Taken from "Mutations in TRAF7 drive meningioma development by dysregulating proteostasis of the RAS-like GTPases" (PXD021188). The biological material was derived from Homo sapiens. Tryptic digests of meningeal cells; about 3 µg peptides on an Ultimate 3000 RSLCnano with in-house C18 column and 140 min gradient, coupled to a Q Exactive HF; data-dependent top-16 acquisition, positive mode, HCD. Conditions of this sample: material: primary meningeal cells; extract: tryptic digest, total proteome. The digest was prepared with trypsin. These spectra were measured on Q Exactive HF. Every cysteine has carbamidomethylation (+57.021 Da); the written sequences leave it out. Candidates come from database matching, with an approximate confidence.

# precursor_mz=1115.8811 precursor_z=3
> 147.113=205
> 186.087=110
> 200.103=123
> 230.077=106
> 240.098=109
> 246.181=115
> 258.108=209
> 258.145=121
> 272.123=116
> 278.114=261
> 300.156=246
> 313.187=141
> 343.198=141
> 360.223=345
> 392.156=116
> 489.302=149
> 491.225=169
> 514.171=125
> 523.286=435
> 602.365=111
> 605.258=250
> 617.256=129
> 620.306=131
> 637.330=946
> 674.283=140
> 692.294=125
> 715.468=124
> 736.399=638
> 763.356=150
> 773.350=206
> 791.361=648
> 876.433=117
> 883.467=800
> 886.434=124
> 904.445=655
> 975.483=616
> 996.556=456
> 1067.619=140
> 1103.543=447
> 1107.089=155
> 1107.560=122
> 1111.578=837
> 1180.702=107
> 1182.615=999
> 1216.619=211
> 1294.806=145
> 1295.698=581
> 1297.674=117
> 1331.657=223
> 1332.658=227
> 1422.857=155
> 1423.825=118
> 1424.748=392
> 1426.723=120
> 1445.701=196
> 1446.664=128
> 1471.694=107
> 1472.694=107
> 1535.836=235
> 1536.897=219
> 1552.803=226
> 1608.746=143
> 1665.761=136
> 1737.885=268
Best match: KSEMESVLAQLDNYGQQELADLFVNYNVK (prob. 99%)
Modified residues: none
Molecular formula: C147H229N37O50S
Calculated mass: 3344.6235 Da
Precursor mass error: -0.6 ppm
Matched intensity: 82%
Bond coverage: 24 of 28
Source protein: Glycine--tRNA ligase (GARS1, P41250)
Position in protein: 236-264
Species: Homo sapiens
Observed mass: 3344.621 Da
Explained peaks: y10+ 1182.615 | y5+ 637.330 | y9+ 1111.578 | y7+ 883.467 | b8+ 904.445 | b7+ 791.361 | y6+ 736.399 | b9+ 975.483 | y11+ 1295.698 | y8+ 996.556 | b10+ 1103.543 | y4+ 523.286 | y12+ 1424.748 | y3+ 360.223 | y15+ 1737.885 | internal-NY 278.114 | b5+ 605.258 | internal-LAD 300.156 | b12+ iso1 1332.658 | y13+ 1552.803 | b12+ 1331.657 | b11+ 1216.619 | internal-QE 258.108 | b7-H2O+ 773.350 | y1+ 147.113 | b13+ 1445.701 | internal-VNYN 491.225 | b14+ 1608.746 | internal-LAQ 313.187 | y3-NH3+ 343.198 | b6-H2O+ 674.283 | b15+ 1665.761 | y5-NH3+ 620.306 | b6+ 692.294 | b8-H2O+ 886.434 | internal-AQ 200.103 | y25-H2O++ 1426.723 | internal-NYN 392.156 | y2+ 246.181 | internal-GQ 186.087 | internal-QE-H2O 240.098 | internal-DN 230.077